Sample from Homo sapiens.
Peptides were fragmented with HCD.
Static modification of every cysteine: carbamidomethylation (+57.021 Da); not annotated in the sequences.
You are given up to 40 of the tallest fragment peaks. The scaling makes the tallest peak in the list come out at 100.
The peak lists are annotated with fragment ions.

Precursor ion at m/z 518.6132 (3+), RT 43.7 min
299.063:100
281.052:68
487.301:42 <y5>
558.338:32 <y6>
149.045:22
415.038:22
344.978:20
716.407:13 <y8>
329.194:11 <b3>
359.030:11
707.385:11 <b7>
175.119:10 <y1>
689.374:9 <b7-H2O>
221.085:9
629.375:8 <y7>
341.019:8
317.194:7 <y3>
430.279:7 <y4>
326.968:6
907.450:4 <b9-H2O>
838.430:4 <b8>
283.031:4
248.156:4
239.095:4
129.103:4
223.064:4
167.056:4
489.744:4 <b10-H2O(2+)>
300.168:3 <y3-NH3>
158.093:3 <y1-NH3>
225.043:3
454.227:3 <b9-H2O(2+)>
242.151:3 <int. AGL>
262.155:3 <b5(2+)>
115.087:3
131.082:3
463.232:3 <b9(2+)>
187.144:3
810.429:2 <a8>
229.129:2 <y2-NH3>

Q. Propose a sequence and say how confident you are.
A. TARPPPSMSAAGLAAR - high, 99%

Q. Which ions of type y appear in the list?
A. y1, y3, y4, y5, y6, y7 and y8.